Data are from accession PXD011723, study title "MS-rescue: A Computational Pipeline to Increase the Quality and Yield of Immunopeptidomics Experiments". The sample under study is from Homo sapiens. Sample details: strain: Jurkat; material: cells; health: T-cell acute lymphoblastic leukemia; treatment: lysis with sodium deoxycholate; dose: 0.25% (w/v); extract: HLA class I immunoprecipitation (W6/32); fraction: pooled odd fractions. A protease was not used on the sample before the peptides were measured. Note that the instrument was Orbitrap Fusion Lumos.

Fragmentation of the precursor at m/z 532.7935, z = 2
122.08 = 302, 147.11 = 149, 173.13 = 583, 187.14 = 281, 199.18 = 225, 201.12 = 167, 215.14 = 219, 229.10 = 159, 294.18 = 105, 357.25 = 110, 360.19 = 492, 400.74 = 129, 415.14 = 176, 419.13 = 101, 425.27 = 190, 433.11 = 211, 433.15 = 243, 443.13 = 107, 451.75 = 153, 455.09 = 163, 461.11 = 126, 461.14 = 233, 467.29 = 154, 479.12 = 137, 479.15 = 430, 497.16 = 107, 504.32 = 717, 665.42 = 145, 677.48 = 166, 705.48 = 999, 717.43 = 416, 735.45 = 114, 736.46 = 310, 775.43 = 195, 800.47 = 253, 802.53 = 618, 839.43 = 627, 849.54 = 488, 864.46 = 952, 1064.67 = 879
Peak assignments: [(147.11, "y1"), (294.18, "y2"), (504.32, "y4"), (717.43, "y6"), (864.46, "y7"), (201.12, "b2"), (800.47, "y7-CH4SO"), (173.13, "a2")]
Assignment: SLM[+15.9949]NVPLFK
Chance of being right: 99%
Modifications: oxidation on M3 | Formula: C49H81N11O13S | Theoretical neutral mass: 1063.5736 Da | Mass error: -1.1 ppm | Matched intensity: 27% | Backbone bonds with an ion: 5 of 8 | Protein match: Transcription elongation factor, mitochondrial (TEFM, Q96QE5) | Protein positions: 114-122 | Neutral mass: 1063.572 Da